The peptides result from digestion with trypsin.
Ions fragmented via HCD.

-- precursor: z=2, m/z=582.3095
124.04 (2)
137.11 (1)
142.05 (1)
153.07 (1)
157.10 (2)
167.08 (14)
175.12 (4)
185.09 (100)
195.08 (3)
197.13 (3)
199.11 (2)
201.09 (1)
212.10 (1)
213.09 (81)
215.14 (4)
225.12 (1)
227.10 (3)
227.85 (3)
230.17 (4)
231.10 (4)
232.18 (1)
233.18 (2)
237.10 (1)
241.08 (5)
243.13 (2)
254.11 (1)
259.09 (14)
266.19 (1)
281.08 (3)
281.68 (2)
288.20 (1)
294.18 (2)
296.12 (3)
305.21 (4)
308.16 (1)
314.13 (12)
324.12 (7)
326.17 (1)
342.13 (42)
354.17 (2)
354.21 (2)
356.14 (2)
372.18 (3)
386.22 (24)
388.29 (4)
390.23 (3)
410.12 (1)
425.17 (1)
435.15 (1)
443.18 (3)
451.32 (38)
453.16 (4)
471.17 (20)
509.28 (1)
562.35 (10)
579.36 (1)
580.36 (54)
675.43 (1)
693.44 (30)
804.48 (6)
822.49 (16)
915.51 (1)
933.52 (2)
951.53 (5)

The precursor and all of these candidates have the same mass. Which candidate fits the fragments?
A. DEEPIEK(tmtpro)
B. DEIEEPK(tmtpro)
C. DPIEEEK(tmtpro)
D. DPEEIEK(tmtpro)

Best fit: D
Totals of matched b and y ions: 4 for A, 1 for B, 5 for C and 8 for D.

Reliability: 0.90
Also possible: DPEELEK(tmtpro) - 0.05
What each peak is, assuming the first: a2 = 185.09, b2-18 = 195.08, internal PE-28 = 199.11, b2 = 213.09, internal EI-28 = 215.14, internal EI-18 = 225.12, internal PE = 227.10, internal EE-28 = 231.10, internal EE-18 = 241.08, internal EI = 243.13, internal EE = 259.09, intact tag = 305.21, a3 = 314.13, b3-18 = 324.12, b3 = 342.13, internal EEI-18 = 354.17, internal PEE = 356.14, internal EEI = 372.18, a4 = 443.18, y1 = 451.32, b4-18 = 453.16, b4 = 471.17, y2-18 = 562.35, y2 = 580.36, y3-18 = 675.43, y3 = 693.44, y4-18 = 804.48, y4 = 822.49, y5-18 = 933.52, y5 = 951.53